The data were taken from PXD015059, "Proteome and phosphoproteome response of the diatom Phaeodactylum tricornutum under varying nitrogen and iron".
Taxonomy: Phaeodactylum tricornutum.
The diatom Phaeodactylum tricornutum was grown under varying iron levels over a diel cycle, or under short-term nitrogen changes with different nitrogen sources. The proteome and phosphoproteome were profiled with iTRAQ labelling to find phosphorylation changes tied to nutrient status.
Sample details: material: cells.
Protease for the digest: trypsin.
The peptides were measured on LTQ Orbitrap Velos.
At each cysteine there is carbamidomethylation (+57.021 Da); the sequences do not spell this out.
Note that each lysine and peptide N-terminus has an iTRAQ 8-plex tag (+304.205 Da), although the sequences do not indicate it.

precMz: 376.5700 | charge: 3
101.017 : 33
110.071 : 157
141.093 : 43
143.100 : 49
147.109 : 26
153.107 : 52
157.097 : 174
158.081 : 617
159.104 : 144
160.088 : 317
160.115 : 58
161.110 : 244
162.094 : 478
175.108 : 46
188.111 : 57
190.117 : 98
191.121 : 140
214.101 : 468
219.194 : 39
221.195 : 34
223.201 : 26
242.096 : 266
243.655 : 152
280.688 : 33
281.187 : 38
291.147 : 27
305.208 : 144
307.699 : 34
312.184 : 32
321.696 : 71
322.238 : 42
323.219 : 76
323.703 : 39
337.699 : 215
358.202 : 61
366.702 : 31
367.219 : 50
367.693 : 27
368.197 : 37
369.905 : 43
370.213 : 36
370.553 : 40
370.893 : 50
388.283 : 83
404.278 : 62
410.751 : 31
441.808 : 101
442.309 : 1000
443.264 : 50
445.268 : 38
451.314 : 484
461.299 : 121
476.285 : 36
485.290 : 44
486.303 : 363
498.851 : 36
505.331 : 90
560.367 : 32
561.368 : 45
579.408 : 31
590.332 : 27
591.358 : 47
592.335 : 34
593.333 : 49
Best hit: VTHPITR
Assignment confidence: 0.55
Other candidates: anything else 0.45
Explained peaks: 110.071 is immonium H, 243.655 is y4(2+), 312.184 is y5(2+), 321.696 is b3(2+), 370.893 is precursor-17(3+), 404.278 is b1, 486.303 is y4, 505.331 is b2